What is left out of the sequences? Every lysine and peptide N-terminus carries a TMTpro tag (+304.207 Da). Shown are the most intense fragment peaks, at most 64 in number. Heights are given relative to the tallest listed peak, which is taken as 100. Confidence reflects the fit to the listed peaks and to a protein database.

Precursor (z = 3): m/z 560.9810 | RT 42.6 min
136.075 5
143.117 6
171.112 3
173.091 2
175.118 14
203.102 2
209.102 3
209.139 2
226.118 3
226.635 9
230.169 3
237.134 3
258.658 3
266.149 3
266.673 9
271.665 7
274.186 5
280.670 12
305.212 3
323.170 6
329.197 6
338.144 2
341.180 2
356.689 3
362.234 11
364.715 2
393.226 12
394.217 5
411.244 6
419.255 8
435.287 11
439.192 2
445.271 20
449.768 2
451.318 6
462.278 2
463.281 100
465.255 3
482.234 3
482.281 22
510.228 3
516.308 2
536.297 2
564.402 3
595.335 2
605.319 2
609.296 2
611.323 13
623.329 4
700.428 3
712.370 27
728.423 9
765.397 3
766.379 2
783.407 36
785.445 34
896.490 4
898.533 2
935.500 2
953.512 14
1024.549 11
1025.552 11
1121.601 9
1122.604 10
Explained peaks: 175.118 (y1) | 274.186 (y2) | 411.244 (y3) | 482.281 (y4) | 611.323 (y5) | 712.370 (y6) | 356.689 (y6^2) | 783.407 (y7) | 896.490 (y8) | 953.512 (y9) | 1024.549 (y10) | 1121.601 (y11) | 362.234 (b1) | 463.281 (b2) | 728.423 (b5) | 785.445 (b6) | 898.533 (b7) | 394.217 (y3-17) | 465.255 (y4-17) | 765.397 (y7-18) | 766.379 (y7-17) | 935.500 (y9-18) | 445.271 (b2-18) | 435.287 (a2) | 700.428 (a5) | 143.117 (internal GL-28) | 171.112 (internal GL) | 173.091 (internal AT) | 209.102 (internal AH) | 209.139 (internal HV-28) | 226.118 (internal PAG) | 237.134 (internal HV) | 266.149 (internal PPA) | 323.170 (internal PPAG) | 338.144 (internal EAH) | 439.192 (internal TEAH) | 305.212 (cleaved tag) | 1025.552 (y10 iso1) | 1122.604 (y11 iso1)
Top candidate: GTPPAGLATEAHVR - very strong, 99%
Monoisotopic mass: 1679.9280 Da | Mass error: -4.0 ppm | Explained intensity: 79% | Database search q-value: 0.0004 | Measured neutral mass: 1679.921 Da | Stretches of unproven order: none

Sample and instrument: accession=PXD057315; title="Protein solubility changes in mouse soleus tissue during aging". The sample was taken from Mus musculus. The digesting enzyme was trypsin. Precursors were fragmented using HCD; instrument: Orbitrap Exploris 480.